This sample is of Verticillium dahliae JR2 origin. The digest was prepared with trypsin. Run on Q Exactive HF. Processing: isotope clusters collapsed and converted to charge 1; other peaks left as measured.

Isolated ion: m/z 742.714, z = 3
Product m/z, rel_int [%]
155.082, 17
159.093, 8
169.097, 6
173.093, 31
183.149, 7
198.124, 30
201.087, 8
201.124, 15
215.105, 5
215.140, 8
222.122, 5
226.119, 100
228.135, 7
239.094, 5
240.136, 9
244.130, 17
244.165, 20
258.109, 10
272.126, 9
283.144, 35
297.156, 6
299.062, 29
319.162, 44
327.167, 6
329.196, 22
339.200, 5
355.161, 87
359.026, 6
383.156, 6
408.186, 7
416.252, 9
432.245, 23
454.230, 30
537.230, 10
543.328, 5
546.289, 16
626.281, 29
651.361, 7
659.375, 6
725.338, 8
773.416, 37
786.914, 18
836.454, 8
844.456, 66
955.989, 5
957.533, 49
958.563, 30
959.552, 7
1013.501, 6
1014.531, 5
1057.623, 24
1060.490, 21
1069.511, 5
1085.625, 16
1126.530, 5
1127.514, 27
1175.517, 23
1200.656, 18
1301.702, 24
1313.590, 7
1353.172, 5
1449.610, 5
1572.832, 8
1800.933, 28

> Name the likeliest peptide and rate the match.
EAPQEVGDVTDKLANLNIGDK
Reliability: confident

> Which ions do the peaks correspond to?
y3 319.162, y4 432.245, y5 546.289, y6 659.375, y7 773.416, y8 844.456, y9 957.533, y10 1085.625, y10²⁺ 543.328, y11 1200.656, y12 1301.702, y12²⁺ 651.361, y15 1572.832, y15²⁺ 786.914, y16²⁺ 836.454, y17 1800.933, b2 201.087, y2-H2O 244.130, y18-H2O²⁺ 955.989, b4-H2O 408.186, b5-H2O 537.230, a2 173.093, internal VGD 272.126, internal APQ 297.156, internal PQE 355.161, internal PQEV 454.230, internal PQEVGD 626.281

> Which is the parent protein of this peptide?
MIF4G domain-containing protein (VDGE_06653, A0A444RVR0), residues 689 to 709 (other genes whose proteins hold it: 1).

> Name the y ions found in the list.
y3, y4, y5, y6, y7, y8, y9, y10, y11, y12, y15, y16 and y17.

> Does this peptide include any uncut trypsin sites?
Yes; the enzyme missed 1, after K12.

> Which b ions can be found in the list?
b2.